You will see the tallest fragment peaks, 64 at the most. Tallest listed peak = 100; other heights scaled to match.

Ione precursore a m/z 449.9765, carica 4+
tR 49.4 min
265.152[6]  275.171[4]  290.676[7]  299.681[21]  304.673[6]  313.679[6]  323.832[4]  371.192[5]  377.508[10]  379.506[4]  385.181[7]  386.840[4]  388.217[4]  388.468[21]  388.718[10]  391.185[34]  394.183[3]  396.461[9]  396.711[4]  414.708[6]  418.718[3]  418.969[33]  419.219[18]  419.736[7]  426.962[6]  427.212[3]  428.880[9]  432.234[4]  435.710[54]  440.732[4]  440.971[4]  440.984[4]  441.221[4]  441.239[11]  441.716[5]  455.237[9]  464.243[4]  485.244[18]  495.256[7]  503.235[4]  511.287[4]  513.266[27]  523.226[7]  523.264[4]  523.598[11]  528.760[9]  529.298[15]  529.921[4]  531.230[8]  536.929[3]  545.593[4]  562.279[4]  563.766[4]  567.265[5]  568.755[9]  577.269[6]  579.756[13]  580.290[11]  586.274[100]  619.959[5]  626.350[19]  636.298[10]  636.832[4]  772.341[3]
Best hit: KPEGTIN[Deamidated]SVGFM[Oxidation]DTRK (0.75)
Neutral mass: 1795.877 Da
Annotated peaks:
m/z 586.274: y10^2
m/z 435.710: y7^2
m/z 391.185: y10^3
m/z 513.266: b5
m/z 626.350: b6
m/z 485.244: y8^2
m/z 455.237: b9-H2O^2
m/z 528.760: y9^2
m/z 428.880: y11^3
m/z 495.256: b5-H2O
m/z 577.269: y10-H2O^2
m/z 313.679: b6^2
m/z 414.708: b8^2
m/z 304.673: b6-H2O^2
m/z 371.192: b7^2
m/z 323.832: y8^3
m/z 464.243: b9^2

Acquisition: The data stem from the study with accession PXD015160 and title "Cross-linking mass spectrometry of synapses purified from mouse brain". The sample was prepared from Mus musculus. Cross-linking mass spectrometry of mouse hippocampal synaptosomes cross-linked with DSSO to map synaptic protein complexes. Three biologically independent replicates were analysed, each fractionated by strong cation exchange. Sample conditions: material: hippocampal synaptosomes; treatment: DSSO cross-linking. Proteolysis: trypsin. Precursors were fragmented using CID; instrument: LTQ Orbitrap.